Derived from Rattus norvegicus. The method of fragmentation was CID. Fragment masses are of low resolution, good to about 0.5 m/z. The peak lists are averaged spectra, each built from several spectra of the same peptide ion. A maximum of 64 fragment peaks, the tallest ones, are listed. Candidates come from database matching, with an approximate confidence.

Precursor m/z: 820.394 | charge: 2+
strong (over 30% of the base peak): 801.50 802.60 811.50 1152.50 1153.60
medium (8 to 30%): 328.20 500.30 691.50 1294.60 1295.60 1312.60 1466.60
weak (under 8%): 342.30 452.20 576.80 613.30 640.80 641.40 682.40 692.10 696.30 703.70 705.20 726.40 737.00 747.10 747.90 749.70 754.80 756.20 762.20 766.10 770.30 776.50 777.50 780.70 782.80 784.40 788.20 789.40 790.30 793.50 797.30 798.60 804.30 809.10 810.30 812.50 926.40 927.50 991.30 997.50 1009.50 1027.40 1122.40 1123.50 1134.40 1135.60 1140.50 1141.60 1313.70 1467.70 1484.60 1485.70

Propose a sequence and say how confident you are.
EETKPELSLLGDGDH, 0.99

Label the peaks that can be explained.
{"328.20": "y3", "500.30": "y5", "576.80": "y11++", "613.30": "y6", "640.80": "y12++", "691.50": "y13++", "696.30": "b6-H2O", "726.40": "y7", "810.30": "b7-NH3", "811.50": "p-H2O++", "926.40": "y9", "927.50": "y9 iso1", "1009.50": "b9-H2O", "1027.40": "b9", "1134.40": "y11-H2O", "1135.60": "y11-H2O iso1", "1140.50": "b10", "1141.60": "b10 iso1", "1152.50": "y11", "1153.60": "y11 iso1", "1294.60": "b12-H2O", "1312.60": "b12", "1313.70": "b12 iso1", "1466.60": "b14-H2O", "1484.60": "b14", "1485.70": "b14 iso1"}

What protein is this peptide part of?
Isoamyl acetate-hydrolyzing esterase 1 homolog (Iah1, Q711G3), residues 235 to 249.

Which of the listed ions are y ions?
y3, y5, y6, y7, y9, y11, y12 and y13.

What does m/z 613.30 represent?
m/z 613.30 represents y6, namely the last 6 residues (LGDGDH), charge 1+.